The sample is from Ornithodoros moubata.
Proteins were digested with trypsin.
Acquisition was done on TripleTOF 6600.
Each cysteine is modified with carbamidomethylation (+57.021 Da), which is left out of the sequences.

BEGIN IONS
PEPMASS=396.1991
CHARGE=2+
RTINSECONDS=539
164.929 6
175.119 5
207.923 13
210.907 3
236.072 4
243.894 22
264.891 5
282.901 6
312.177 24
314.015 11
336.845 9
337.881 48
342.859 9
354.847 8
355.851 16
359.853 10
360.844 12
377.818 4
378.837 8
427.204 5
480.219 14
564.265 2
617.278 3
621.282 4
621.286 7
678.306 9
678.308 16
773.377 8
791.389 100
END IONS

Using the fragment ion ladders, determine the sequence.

The precursor's neutral mass is 790.384 Da, given m/z 396.1991 and charge 2+.

The y-ion series, read from the C-terminus, with a start of 19.018 (water plus a proton):
y1 175.119: +156.101 = R
y2 312.177: +137.058 = H
y3 427.204: +115.027 = D
y4 564.265: +137.061 = H
y5 621.286: +57.021 = G
y6 678.306: +57.020 = G
Subtracting the last y ion from MH+: 113.08 = L/I

b series, read from the N-terminus, starting from a proton (1.007):
b(n) 480.219: +479.212 = residues left unassigned
b(n) 617.278: +137.059 = H
Last b ion to whole peptide (MH+, less water): 156.10 = R

Peptide: LGGHDHR | calculated mass: 790.383 Da. Caveat: nothing in these steps tells L from I.

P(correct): 99%
Fragment matches:
175.119: y1+
312.177: y2+
427.204: y3+
480.219: b5+
564.265: y4+
617.278: b6+
621.286: y5+
678.306: y6+
791.389: parent+